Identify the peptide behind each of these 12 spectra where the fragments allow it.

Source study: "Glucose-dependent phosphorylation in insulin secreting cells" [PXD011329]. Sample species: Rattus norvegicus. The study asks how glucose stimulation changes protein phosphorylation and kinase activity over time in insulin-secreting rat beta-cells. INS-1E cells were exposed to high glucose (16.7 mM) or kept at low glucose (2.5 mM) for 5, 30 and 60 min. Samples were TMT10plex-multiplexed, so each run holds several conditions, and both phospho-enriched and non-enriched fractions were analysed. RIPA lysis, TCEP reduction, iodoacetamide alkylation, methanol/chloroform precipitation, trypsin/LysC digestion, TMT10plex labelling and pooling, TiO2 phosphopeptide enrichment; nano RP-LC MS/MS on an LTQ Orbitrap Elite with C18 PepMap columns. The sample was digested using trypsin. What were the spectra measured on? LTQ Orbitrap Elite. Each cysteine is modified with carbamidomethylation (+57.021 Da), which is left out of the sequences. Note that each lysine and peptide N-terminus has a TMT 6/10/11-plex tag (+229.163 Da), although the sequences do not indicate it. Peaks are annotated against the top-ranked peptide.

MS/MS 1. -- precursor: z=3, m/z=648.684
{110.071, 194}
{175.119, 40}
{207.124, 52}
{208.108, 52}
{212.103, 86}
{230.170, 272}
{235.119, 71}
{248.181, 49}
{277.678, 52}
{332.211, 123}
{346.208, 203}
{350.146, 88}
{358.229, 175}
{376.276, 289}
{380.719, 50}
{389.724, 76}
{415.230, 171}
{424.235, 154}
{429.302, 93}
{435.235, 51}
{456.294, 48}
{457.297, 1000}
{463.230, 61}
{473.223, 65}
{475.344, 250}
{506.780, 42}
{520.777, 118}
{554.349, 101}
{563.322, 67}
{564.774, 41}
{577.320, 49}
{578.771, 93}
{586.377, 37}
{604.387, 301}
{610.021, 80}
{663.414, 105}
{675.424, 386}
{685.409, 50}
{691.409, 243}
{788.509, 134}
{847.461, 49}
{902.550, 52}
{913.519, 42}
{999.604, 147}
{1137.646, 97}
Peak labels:
376.276,y1+ +K
475.344,y2+ +V
604.387,y3+ +E
675.424,y4+ +A
788.509,y5+ +L
902.550,y6+ +N
999.604,y7+ +P
358.229,b2+ +GA
457.297,b3+ +V
554.349,b4+ +P
691.409,b5+ +H
346.208,b5++
389.724,b6++ +S
473.223,b7++ +S[Phospho]
578.771,b9++ +PN
586.377,y3-H2O+
380.719,b6-H2O++
847.461,b7-H3PO4+
424.235,b7-H3PO4++
429.302,a3+
663.414,a5+
207.124,PH-CO internal
212.103,PN internal
235.119,PH internal
110.071,H immonium
230.170,intact tag
ID: GAVPHSS[Phospho]PNLAEVK
Chance of being right: 0.75
Not ruled out: GAVPHS[Phospho]SPNLAEVK, 0.25
The fragments leave the site open.
Protein: Protein deacetylase HDAC6 (Hdac6, A0A8I6GM68)
Residues: 37-50

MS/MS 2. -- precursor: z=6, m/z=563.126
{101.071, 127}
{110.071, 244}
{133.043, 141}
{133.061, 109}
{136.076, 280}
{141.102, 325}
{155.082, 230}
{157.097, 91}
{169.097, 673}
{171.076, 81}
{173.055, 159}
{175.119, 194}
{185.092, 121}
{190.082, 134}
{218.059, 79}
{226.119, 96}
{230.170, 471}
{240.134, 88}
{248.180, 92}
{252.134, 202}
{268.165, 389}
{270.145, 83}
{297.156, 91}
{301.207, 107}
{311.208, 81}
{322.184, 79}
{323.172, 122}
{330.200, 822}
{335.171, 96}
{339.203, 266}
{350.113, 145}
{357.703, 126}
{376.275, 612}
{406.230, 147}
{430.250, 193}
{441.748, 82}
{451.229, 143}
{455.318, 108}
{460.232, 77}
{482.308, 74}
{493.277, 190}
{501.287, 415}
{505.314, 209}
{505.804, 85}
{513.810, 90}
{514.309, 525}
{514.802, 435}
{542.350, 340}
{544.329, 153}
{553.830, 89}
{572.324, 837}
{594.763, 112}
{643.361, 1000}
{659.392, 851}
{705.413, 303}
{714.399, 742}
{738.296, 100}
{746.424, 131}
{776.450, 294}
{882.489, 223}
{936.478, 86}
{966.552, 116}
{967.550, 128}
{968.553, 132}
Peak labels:
376.275,y1+ +K
505.314,y2+ +E
659.392,y4+ +PG
330.200,y4++
746.424,y5+ +S
301.207,b1+ +A
430.250,b2+ +E
501.287,b3+ +A
572.324,b4+ +A
643.361,b5+ +A
714.399,b6+ +A
882.489,b8+ +PA
544.329,y3-H2O+
141.102,AP-CO internal
155.082,PG internal
157.097,SP-CO internal
169.097,AP internal
185.092,SP internal
226.119,QP internal
240.134,AAP internal
252.134,PGP internal
268.165,PAV internal
270.145,TPA internal
297.156,PAQ internal
323.172,APGP internal
339.203,APAV internal
451.229,PGPAQ internal
493.277,PAVAPG internal
101.071,Q immonium
110.071,H immonium
230.170,intact tag
ID: AEAAAAPAVAPGPAQPGHVS[Phospho]PTPATTSPGEK
Chance of being right: 0.45
Not ruled out: AEAAAAPAVAPGPAQPGHVSPT[Phospho]PATTSPGEK, 0.25; AEAAAAPAVAPGPAQPGHVSPTPAT[Phospho]TSPGEK, 0.10; AEAAAAPAVAPGPAQPGHVSPTPATT[Phospho]SPGEK, 0.05; something else, 0.15
The fragments leave the site open.
Protein: Numb-like protein (Numbl, A1L1I3)
Residues: 244-274

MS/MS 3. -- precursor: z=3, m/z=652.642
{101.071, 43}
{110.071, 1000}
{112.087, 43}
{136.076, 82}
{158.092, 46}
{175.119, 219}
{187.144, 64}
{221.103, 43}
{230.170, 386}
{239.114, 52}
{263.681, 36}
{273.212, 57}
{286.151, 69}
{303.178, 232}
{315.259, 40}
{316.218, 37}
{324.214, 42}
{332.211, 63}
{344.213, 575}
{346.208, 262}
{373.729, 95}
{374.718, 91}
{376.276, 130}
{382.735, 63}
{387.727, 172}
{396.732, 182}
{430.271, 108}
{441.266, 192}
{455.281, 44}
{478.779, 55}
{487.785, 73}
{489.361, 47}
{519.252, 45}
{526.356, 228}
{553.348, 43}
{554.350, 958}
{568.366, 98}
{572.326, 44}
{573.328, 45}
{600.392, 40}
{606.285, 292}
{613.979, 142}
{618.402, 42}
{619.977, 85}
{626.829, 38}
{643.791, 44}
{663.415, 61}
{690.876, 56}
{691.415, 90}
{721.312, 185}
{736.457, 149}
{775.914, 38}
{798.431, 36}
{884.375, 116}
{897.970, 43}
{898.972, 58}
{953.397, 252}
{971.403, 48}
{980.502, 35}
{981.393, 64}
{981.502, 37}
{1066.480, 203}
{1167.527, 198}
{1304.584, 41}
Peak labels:
175.119,y1+ +R
303.178,y2+ +Q
519.252,y4+ +SE
606.285,y5+ +S
721.312,y6+ +D
884.375,y7+ +Y
344.213,b1+ +N
441.266,b2+ +P
554.350,b3+ +L
691.415,b4+ +H
346.208,b4++
396.732,b5++ +T
158.092,y1-NH3+
286.151,y2-NH3+
953.397,y8-H3PO4+
1066.480,y9-H3PO4+
1167.527,y10-H3PO4+
1304.584,y11-H3PO4+
387.727,b5-H2O++
487.785,b7-H3PO4++
626.829,b9-H3PO4++
316.218,a1+
526.356,a3+
663.415,a4+
619.977,parent-H3PO4+++
221.103,HT-H2O internal
239.114,HT internal
101.071,Q immonium
110.071,H immonium
112.087,R-NH3 immonium
136.076,Y immonium
230.170,intact tag
ID: NPLHTLS[Phospho]YDSSEQR
Chance of being right: 0.90
Not ruled out: NPLHT[Phospho]LSYDSSEQR, 0.05
The fragments leave the site open.
Monoisotopic mass: 1954.8989 Da
Backbone bonds with an ion: 11 of 13
Protein: A-kinase anchor protein SPHKAP (Sphkap, P0C6C0)
Residues: 822-835

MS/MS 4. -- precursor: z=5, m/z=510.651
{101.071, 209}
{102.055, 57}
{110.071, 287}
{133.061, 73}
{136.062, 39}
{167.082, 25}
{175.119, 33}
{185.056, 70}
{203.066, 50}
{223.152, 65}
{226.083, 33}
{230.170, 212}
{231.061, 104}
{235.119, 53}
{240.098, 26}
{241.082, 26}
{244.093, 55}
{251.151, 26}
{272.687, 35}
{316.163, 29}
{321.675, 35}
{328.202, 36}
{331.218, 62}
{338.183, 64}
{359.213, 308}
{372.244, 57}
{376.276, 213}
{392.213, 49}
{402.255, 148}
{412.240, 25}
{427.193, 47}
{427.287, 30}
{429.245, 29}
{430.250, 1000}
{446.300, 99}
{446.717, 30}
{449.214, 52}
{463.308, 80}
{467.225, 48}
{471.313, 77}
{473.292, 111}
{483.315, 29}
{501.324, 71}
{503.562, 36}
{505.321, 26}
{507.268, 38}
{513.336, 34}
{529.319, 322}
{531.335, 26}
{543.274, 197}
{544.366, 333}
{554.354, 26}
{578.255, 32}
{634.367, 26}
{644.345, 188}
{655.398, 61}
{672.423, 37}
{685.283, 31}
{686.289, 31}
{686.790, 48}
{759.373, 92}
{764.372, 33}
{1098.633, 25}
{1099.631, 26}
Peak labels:
376.276,y1+ +K
543.274,y2+ +S[Phospho]
321.675,y3++ +V
359.213,b1+ +E
430.250,b2+ +A
529.319,b3+ +V
644.345,b4+ +D
759.373,b5+ +D
223.152,y2-H3PO4++
544.366,y3-H3PO4+
272.687,y3-H3PO4++
672.423,y4-H3PO4+
412.240,b2-H2O+
331.218,a1+
402.255,a2+
501.324,a3+
203.066,DD-CO internal
231.061,DD internal
235.119,HP internal
244.093,DQ internal
251.151,LH internal
338.183,SLH internal
427.193,PSNQ internal
467.225,ESLH internal
101.071,Q immonium
102.055,E immonium
110.071,H immonium
230.170,intact tag
ID: EAVDDQESLHPSNQQVS[Phospho]K
Chance of being right: 0.99
Monoisotopic mass: 2548.2212 Da
Backbone bonds with an ion: 8 of 17
Protein: Secretogranin-1 (Chgb, O35314)
Residues: 131-148

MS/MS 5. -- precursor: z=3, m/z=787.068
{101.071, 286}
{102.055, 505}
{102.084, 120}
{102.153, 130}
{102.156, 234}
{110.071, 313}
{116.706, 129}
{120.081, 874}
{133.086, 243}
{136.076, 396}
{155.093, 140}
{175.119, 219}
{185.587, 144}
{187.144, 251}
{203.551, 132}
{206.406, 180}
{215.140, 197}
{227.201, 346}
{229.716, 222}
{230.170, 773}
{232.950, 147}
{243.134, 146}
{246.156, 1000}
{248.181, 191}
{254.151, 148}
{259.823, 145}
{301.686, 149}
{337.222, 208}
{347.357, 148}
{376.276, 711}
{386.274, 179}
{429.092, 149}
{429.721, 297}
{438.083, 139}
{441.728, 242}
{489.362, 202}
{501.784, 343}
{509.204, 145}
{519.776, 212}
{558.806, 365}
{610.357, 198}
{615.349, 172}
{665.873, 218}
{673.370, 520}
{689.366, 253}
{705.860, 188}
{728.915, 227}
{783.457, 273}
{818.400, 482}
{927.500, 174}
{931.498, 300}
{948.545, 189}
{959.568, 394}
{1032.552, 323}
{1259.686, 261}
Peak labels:
175.119,y1+ +R
246.156,y2+ +A
689.366,y6+
818.400,y7+ +E
931.498,y8+ +L
1032.552,y9+ +T
1259.686,y12+ +GGL
386.274,b1+ +R
301.686,b3-H3PO4++
441.728,b5-H2O++
501.784,b7-H3PO4++
558.806,b9-H3PO4++
615.349,b10-H3PO4++
665.873,b11-H3PO4++
705.860,b11-H2O++
101.071,Q immonium
102.055,E immonium
120.081,F immonium
230.170,intact tag
ID: RFS[Phospho]VTAEGGLTLEQVTDAR
Chance of being right: 0.90
Not ruled out: RFSVT[Phospho]AEGGLTLEQVTDAR, 0.05
The fragments leave the site open.
Monoisotopic mass: 2358.1783 Da
Backbone bonds with an ion: 8 of 18
Protein: Sarcoplasmic/endoplasmic reticulum calcium ATPase 3 (Atp2a3, P18596)
Residues: 15-33

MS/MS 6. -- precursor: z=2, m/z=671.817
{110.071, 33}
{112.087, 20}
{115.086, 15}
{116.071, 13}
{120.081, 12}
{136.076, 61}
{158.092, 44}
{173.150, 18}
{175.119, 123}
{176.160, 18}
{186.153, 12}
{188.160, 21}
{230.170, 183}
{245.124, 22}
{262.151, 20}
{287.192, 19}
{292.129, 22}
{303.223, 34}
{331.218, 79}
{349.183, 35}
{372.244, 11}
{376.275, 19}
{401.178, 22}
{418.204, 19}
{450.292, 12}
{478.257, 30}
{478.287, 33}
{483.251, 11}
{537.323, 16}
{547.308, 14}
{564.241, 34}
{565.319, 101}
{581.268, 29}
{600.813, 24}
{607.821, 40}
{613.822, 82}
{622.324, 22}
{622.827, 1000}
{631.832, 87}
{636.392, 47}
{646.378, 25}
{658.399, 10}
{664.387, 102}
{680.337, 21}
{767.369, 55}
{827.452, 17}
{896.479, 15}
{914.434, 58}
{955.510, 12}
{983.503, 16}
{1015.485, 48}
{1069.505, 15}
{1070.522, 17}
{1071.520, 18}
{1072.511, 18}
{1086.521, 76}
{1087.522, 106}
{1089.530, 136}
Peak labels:
175.119,y1+ +R
262.151,y2+ +S
349.183,y3+ +S
331.218,b1+ +T
478.287,b2+ +F
565.319,b3+ +S
664.387,b4+ +V
827.452,b5+ +Y
158.092,y1-NH3+
245.124,y2-NH3+
418.204,y4-H3PO4+
581.268,y5-H3PO4+
680.337,y6-H3PO4+
767.369,y7-H3PO4+
914.434,y8-H3PO4+
547.308,b3-H2O+
646.378,b4-H2O+
896.479,b6-H3PO4+
983.503,b7-H3PO4+
303.223,a1+
450.292,a2+
537.323,a3+
636.392,a4+
622.827,parent-H3PO4++
112.087,R-NH3 immonium
120.081,F immonium
136.076,Y immonium
230.170,intact tag
ID: TFSVYS[Phospho]SSR
Chance of being right: 0.98
Monoisotopic mass: 1341.6169 Da
Backbone bonds with an ion: 8 of 8
Protein: Vacuolar protein sorting-associated protein 51 homolog (Vps51, A6HZC7)
Residues: 647-655

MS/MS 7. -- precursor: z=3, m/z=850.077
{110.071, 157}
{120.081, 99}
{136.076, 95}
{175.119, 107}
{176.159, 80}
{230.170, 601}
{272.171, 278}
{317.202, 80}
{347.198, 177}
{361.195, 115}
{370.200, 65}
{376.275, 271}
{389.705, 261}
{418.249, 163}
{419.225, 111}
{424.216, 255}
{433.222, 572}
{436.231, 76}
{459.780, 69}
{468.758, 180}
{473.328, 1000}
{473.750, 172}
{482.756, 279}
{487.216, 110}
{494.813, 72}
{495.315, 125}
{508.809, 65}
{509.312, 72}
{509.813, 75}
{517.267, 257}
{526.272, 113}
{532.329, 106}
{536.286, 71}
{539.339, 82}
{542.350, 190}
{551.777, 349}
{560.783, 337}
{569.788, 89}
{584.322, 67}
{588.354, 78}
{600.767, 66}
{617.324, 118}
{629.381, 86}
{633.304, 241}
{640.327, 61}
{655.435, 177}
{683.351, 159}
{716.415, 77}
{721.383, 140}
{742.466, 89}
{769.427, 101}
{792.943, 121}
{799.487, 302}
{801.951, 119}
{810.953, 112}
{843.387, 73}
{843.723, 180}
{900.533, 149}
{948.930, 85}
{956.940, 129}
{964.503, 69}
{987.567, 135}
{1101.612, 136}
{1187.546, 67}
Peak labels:
376.275,y1+ +K
473.328,y2+ +P
640.327,y3+ +S[Phospho]
317.202,b1+ +S
418.249,b2+ +T
542.350,y3-H3PO4+
655.435,y4-H3PO4+
742.466,y5-H3PO4+
799.487,y6-H3PO4+
900.533,y7-H3PO4+
987.567,y8-H3PO4+
1101.612,y9-H3PO4+
584.322,b4-H3PO4+
721.383,b5-H3PO4+
361.195,b5-H3PO4++
389.705,b6-H3PO4++
433.222,b7-H3PO4++
964.503,b8-H3PO4+
482.756,b8-H3PO4++
526.272,b9-H3PO4++
569.788,b10-H3PO4++
683.351,b12-H3PO4++
110.071,H immonium
230.170,intact tag
ID: STPS[Phospho]HGSVSSLNSTGSLS[Phospho]PK
Chance of being right: 0.85
Not ruled out: STPSHGS[Phospho]VSSLNSTGSLS[Phospho]PK, 0.10
The fragments leave the site open.
Monoisotopic mass: 2547.2025 Da
Backbone bonds with an ion: 5 of 19
Protein: Epidermal growth factor receptor substrate 15-like 1 (Eps15l1, A0A8I6A726)
Residues: 238-257

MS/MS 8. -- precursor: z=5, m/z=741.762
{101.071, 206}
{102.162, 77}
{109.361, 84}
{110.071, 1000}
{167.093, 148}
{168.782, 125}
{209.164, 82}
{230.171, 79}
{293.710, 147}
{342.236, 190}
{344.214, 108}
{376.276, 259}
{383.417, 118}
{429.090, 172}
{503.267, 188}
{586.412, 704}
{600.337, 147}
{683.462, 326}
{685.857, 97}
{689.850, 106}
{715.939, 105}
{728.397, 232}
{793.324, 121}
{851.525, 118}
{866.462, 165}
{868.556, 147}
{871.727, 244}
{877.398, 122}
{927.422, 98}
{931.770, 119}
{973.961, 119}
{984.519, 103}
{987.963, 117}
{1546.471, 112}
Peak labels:
376.276,y1+ +K
586.412,y3+ +PL
293.710,y3++
683.462,y4+ +P
342.236,y4++
868.556,y6+ +QG
866.462,y15++
344.214,b1+ +N
600.337,b3+ +QQ
728.397,b4+ +Q
984.519,b6+ +QQ
851.525,y6-NH3+
101.071,Q immonium
110.071,H immonium
230.171,intact tag
ID: NQQQQQGNNHTNGTGHPGNQDSGHAQGPPLK
Chance of being right: 0.90
Monoisotopic mass: 3703.7954 Da
Backbone bonds with an ion: 9 of 30
Protein: Cyclin-dependent kinase 8 (Cdk8, A0A8I5ZVW8)
Residues: 372-402

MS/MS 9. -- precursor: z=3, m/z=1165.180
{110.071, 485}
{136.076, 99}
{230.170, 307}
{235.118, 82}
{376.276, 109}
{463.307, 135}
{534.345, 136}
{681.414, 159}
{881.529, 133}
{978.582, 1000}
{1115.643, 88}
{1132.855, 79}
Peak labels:
376.276,y1+ +K
463.307,y2+ +S
534.345,y3+ +A
681.414,y4+ +F
881.529,y6+ +SL
978.582,y7+ +P
1115.643,y8+ +H
235.118,HP internal
110.071,H immonium
136.076,Y immonium
230.170,intact tag
ID: SGPTS[Phospho]DNEEEDDEEDGSYLHPSLFASK
Chance of being right: 0.35
Not ruled out: S[Phospho]GPTSDNEEEDDEEDGSYLHPSLFASK, 0.20; SGPT[Phospho]SDNEEEDDEEDGSYLHPSLFASK, 0.15; SGPTSDNEEEDDEEDGS[Phospho]YLHPSLFASK, 0.10; something else, 0.20
The fragments leave the site open.
Protein: Splicing factor, suppressor of white-apricot homolog (Sfswap, D3ZTQ1)
Residues: 279-305

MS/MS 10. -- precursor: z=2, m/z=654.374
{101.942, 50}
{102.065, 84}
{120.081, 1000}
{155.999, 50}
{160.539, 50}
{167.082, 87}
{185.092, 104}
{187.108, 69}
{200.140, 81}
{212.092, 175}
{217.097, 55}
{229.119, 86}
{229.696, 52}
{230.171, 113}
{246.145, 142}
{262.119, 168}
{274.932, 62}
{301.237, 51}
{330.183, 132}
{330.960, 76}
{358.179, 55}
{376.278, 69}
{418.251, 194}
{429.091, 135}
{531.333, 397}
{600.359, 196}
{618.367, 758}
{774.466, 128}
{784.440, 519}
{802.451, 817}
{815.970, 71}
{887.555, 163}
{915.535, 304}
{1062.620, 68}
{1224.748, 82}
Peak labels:
246.145,y2+ +NL
418.251,b2+ +TS
531.333,b3+ +L
618.367,b4+ +S
802.451,b6+ +PS
915.535,b7+ +I
229.119,y2-NH3+
600.359,b4-H2O+
784.440,b6-H2O+
167.082,SP-H2O internal
185.092,SP internal
262.119,FN internal
120.081,F immonium
230.171,intact tag
ID: TSLSPSIFNL
Chance of being right: 0.99
Monoisotopic mass: 1306.7336 Da
Backbone bonds with an ion: 6 of 9
Protein: von Willebrand factor A domain-containing protein 5A (Vwa5al1, D4A1U8)
Residues: 906-915

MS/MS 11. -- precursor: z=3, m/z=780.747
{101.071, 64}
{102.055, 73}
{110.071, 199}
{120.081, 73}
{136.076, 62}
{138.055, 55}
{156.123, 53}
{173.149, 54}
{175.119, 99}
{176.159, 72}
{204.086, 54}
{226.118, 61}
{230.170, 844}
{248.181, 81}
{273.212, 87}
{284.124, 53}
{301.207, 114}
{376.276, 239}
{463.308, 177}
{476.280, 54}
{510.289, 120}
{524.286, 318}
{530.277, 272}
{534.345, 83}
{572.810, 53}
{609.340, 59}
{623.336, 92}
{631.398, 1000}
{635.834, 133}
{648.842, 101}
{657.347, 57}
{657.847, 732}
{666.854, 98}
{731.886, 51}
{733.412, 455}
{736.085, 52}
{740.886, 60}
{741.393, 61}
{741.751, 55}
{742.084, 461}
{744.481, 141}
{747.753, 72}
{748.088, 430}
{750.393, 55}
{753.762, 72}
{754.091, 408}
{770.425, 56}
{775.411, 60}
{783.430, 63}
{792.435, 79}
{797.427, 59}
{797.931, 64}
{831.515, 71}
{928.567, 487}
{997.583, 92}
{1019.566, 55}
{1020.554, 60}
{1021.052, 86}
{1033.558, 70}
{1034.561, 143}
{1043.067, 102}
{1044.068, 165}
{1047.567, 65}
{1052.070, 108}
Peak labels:
376.276,y1+ +K
463.308,y2+ +S
534.345,y3+ +A
631.398,y4+ +P
744.481,y5+ +L
831.515,y6+ +S
928.567,y7+ +P
301.207,b1+ +A
530.277,b4+ +GGD
1047.567,b6+ +CK
524.286,b6++
572.810,b7++ +P
623.336,b8++ +T
997.583,y8-H3PO4+
657.847,b9-H3PO4++
273.212,a1+
1019.566,a6+
748.088,parent-H3PO4+++
230.170,intact tag
ID: AGGDCKPTS[Phospho]PSLPASK
Chance of being right: 0.98
Monoisotopic mass: 2339.2165 Da
Backbone bonds with an ion: 12 of 15
Protein: Enhancer trap locus 4 (Etl4, A0A8I6GEH8)
Residues: 1835-1850

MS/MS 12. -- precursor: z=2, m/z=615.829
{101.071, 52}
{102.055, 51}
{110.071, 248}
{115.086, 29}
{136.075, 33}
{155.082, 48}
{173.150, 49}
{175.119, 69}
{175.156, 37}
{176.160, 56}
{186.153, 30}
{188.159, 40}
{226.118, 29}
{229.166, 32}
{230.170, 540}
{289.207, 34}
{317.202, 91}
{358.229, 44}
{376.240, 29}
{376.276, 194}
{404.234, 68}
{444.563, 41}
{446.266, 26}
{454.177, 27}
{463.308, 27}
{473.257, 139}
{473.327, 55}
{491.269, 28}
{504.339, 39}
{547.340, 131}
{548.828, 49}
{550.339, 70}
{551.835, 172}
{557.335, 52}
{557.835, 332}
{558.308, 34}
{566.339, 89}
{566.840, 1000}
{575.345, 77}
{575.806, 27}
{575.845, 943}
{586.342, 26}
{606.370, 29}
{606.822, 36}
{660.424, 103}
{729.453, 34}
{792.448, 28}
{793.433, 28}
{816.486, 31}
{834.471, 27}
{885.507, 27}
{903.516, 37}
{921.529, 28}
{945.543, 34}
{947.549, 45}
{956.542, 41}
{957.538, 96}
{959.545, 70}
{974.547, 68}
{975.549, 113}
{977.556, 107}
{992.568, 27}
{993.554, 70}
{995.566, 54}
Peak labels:
376.276,y1+ +K
547.340,y3+ +GN
660.424,y4+ +L
317.202,b1+ +S
404.234,b2+ +S
729.453,y5-H3PO4+
473.257,b3-H3PO4+
586.342,b4-H3PO4+
289.207,a1+
376.240,a2+
566.840,parent-H3PO4++
606.822,parent-H2O++
230.170,intact tag
ID: SSS[Phospho]LGNK
Chance of being right: 0.98
Monoisotopic mass: 1229.6423 Da
Backbone bonds with an ion: 5 of 6